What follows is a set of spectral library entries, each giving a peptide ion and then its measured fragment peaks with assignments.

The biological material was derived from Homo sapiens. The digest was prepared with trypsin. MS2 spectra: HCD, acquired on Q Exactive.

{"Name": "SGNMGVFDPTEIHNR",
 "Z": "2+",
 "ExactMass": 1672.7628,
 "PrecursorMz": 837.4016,
 "mz": [129.104, 136.077, 147.102, 175.122, 259.106, 299.176, 316.155, 403.235, 409.257, 426.221, 429.246, 529.218, 539.309, 578.278, 592.304, 608.332, 685.356, 691.353, 756.372, 779.880, 819.444, 820.408, 828.890, 841.464, 866.459, 869.456, 892.474, 954.552, 981.489, 982.529, 1010.508, 1026.465, 1030.564, 1031.004, 1111.546, 1128.565, 1129.551, 1216.637, 1217.597, 1284.643],
 "intensity": [25, 33, 42, 17, 31, 14, 16, 22, 16, 14, 21, 16, 20, 12, 17, 20, 12, 15, 32, 12, 13, 13, 13, 15, 100, 43, 14, 15, 28, 41, 13, 17, 13, 11, 13, 51, 27, 29, 13, 25],
 "label": ["", "", "", "y1", "b3", "", "", "", "", "y3", "", "b6-NH3", "y4", "", "", "", "", "", "y13-H2O++", "", "", "", "precursor-NH3++", "", "y7", "", "", "", "y8", "", "", "", "", "", "y9-NH3", "y9", "", "", "", "y11"]}
Assignment confidence: confident, 99%